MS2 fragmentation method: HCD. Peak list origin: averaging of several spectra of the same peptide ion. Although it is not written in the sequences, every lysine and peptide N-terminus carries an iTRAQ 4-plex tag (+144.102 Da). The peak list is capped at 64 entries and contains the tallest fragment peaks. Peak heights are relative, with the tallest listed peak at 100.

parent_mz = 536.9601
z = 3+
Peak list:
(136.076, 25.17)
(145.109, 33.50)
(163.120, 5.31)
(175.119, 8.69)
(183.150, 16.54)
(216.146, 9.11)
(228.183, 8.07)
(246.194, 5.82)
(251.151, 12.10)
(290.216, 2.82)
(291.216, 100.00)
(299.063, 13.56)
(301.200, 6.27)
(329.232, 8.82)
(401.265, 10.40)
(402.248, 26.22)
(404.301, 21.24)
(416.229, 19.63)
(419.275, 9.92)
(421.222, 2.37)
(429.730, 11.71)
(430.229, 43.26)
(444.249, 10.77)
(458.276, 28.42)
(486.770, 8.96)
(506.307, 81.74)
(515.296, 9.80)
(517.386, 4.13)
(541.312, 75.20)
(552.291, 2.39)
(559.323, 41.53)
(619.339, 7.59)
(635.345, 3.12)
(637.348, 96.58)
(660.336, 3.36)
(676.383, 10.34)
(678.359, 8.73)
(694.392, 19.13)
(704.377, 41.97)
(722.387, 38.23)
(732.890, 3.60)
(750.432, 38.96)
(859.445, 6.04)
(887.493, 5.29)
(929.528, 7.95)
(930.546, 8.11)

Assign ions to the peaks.
291.216 is y1, 419.275 is y2, 506.307 is y3, 637.348 is y4, 750.432 is y5, 887.493 is y6, 444.249 is y6++, 216.146 is b1, 329.232 is b2, 458.276 is b3, 559.323 is b4, 722.387 is b5, 859.445 is b6, 430.229 is b6++, 486.770 is b7++, 552.291 is b8++, 401.265 is y2-H2O, 402.248 is y2-NH3, 619.339 is y4-H2O, 541.312 is b4-H2O, 704.377 is b5-H2O, 421.222 is b6-H2O++, 694.392 is a5, 251.151 is internal HL, 136.076 is immonium Y, 145.109 is intact tag

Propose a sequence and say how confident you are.
ALETYHLMSQK (very high, 99%)

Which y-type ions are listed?
y1, y2, y3, y4, y5 and y6.